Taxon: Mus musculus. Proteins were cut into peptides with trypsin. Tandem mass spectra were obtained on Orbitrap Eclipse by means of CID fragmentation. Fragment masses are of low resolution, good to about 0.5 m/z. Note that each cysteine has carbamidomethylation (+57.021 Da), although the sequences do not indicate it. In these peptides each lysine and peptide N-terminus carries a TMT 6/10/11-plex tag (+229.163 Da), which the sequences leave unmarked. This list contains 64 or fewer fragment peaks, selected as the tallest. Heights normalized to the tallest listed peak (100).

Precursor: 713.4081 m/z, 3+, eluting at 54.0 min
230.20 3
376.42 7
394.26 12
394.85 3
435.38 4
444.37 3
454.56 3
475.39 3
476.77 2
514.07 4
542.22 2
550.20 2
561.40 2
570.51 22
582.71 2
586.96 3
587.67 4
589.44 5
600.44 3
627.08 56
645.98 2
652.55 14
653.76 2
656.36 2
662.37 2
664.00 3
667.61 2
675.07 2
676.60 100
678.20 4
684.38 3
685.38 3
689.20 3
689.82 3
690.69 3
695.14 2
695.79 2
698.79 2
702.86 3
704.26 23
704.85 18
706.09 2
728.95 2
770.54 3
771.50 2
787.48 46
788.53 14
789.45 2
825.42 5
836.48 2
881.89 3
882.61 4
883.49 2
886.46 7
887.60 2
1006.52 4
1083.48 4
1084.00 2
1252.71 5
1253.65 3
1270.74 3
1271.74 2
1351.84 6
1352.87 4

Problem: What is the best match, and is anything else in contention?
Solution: THNLDSELIVPTNVK [99%]

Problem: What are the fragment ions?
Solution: 376.42 -> y1, 394.26 -> y5(2+), 475.39 -> y2, 570.51 -> b8(2+), 589.44 -> y3, 627.08 -> b9(2+), 676.60 -> b10(2+), 787.48 -> y5, 788.53 -> y5+i, 886.46 -> y6, 887.60 -> y6+i, 1252.71 -> b9, 1253.65 -> b9+i, 1351.84 -> b10, 1352.87 -> b10+i

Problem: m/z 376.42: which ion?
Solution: Identity of m/z 376.42: y1 - the last residue (K), charge 1+.